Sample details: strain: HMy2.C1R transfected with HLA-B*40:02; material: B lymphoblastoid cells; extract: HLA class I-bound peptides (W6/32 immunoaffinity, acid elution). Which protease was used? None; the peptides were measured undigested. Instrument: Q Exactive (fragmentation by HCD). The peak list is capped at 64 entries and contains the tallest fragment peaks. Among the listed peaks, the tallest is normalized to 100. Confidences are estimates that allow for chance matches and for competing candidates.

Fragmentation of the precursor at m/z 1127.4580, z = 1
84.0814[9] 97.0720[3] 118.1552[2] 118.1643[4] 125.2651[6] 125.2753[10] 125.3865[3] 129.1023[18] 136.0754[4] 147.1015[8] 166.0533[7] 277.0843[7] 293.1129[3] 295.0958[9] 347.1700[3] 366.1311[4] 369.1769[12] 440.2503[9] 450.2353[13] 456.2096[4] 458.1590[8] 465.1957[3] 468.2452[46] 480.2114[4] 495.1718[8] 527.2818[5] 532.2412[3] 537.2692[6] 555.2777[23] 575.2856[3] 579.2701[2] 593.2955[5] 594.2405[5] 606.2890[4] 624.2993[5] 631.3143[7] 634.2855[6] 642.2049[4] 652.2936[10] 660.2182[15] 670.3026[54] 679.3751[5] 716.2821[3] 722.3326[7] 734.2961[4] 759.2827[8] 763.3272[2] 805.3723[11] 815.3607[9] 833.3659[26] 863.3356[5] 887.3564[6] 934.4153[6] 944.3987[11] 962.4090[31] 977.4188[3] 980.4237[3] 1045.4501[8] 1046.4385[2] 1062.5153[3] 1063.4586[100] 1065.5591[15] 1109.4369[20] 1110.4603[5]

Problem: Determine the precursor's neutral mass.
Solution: Neutral mass = 1 × (m/z − 1.00728) = 1126.451 Da.

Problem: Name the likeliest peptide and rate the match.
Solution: (pyro)-QEKVSDYEM(ox)
Reliability: firm
Runners-up: none found

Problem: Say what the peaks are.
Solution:
y1	166.05
y2	295.10
y3	458.16
y5	660.22
y6	759.28
b3	369.18
b4	468.25
b5	555.28
b6	670.30
b7	833.37
b8	962.41
y2-H2O	277.08
y5-H2O	642.20
b4-H2O	450.24
b5-H2O	537.27
b6-H2O	652.29
b7-H2O	815.36
b8-H2O	944.40
a4	440.25
a5	527.28
a7	805.37
a8	934.42
precursor-CH4SO	1063.46
precursor-H2O	1109.44
internal YE	293.11
internal SDY	366.13
internal VSDY	465.20
internal SDYE	495.17
K-NH3 immonium	84.08
Y immonium	136.08

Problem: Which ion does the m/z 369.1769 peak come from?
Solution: You are looking at b3 at m/z 369.1769, which corresponds to the first 3 residues (QEK), charge 1+.

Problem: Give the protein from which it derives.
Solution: Proliferating cell nuclear antigen (PCNA, P12004), residues 108 to 116.

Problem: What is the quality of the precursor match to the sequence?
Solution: The deviation from the calculated m/z of 1127.4561 is +1.7 ppm.

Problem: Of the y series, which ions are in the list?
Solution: y1, y2, y3, y5 and y6.